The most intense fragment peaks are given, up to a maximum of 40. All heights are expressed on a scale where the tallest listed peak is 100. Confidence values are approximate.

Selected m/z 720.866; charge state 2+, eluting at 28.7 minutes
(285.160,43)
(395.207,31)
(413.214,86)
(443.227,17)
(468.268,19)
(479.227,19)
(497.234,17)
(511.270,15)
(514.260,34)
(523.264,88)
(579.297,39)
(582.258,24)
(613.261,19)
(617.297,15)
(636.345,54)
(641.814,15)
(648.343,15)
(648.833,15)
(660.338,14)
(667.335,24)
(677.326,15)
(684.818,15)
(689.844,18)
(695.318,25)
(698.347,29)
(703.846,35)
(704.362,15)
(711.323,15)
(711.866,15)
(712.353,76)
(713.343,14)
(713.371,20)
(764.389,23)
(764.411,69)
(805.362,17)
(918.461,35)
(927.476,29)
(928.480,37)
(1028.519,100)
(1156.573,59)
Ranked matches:
1. [+57.0215]-INQTYQLQYGR (prob. 70%)
2. none of these (prob. 30%)
Precursor neutral mass: 1439.717 Da
Ion assignments: b2 = 285.160, y3 = 395.207, b3 = 413.214, b4-NH3 = 497.234, b4 = 514.260, y4 = 523.264, y5 = 636.345, b5 = 677.326, parent-H2O++ = 711.866, parent-NH3++ = 712.353, y6 = 764.411, b7 = 918.461, y7 = 927.476, y8 = 1028.519, y9 = 1156.573

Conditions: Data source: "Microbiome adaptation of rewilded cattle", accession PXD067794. Sample organism: Bos taurus. The study examines the gut microbiome of a herd of rewilded cattle foraging on forest plants, grasses and seaweeds, using metagenomics, metaproteomics and plant DNA sequencing. Faecal samples from one collection period were analysed by metaproteomics to see which forages are digested and how microbial functions look. Sample conditions: material: feces; setting: rewilded free-ranging herd, forest and coastal foraging; extract: microbial cell protein, in-gel tryptic digest. Digestion was done with trypsin. Spectrometer: timsTOF Pro.